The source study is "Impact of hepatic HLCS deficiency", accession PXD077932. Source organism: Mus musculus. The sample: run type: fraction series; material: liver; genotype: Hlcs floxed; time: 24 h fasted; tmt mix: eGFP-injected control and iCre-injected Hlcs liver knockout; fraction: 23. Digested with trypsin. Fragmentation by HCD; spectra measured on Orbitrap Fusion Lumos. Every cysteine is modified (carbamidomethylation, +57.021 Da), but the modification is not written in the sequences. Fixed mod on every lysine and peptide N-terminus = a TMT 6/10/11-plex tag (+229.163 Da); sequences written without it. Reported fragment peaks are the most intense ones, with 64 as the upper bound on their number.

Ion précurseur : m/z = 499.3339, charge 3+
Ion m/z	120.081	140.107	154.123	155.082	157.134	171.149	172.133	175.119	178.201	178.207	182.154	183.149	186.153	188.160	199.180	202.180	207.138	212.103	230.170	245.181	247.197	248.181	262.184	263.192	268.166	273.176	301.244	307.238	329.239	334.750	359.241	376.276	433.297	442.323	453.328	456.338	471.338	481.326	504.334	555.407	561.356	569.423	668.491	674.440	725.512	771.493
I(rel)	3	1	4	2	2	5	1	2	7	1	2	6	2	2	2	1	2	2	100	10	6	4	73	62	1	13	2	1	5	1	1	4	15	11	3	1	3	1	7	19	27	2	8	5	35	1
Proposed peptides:
#1 VLLLGPIGAGK [fairly high]
Modifications: only the fixed ones
Elemental formula: C65[13C]8H128N14[15N]2O16
Monoisotopic mass: 1494.9903 Da
Backbone bonds with an ion: 10 of 10
Protein: Interferon-induced protein 44 (Ifi44, Q8BV66)
Organism: Mus musculus
Neutral mass: 1494.980 Da
Explained peaks:
230.170: intact tag
268.166: int(LGP)
301.244: a1
329.239: b1
376.276: y1
433.297: y2
442.323: b2
504.334: y3
555.407: b3
561.356: y4
668.491: b4
674.440: y5
725.512: b5
771.493: y6